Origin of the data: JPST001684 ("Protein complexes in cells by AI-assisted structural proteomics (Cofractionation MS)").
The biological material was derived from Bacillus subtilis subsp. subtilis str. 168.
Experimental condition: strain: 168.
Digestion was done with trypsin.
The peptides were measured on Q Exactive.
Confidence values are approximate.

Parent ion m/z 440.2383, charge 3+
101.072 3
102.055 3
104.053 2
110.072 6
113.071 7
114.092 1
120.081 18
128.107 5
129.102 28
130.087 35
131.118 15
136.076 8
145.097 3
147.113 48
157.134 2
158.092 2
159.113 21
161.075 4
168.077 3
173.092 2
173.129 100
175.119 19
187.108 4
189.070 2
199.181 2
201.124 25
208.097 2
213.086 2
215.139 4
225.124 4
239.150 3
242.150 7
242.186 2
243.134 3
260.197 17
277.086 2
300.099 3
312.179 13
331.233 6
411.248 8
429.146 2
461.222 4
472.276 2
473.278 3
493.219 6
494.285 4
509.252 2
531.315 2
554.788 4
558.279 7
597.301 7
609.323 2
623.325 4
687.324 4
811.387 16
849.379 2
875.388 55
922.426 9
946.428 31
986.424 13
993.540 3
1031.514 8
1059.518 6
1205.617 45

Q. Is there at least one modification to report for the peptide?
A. None to report.

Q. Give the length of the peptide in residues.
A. It contains 11 residues.

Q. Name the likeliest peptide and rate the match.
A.
* IPDRIDYDAIK - 99%

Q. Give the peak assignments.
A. 147.113 = y1; 260.197 = y2; 331.233 = y3; 609.323 = y5; 993.540 = y8; 554.788 = y9(2+); 1205.617 = y10; 1059.518 = b9; 129.102 = y1-H2O; 130.087 = y1-NH3; 242.186 = y2-H2O; 1031.514 = a9; 597.301 = internal PDRID; 136.076 = immonium Y

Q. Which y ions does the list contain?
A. y1, y2, y3, y5, y8, y9 and y10.

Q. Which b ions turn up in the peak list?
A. b9.

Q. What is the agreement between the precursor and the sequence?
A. The m/z calculates to 440.2382, so the error is +0.2 ppm.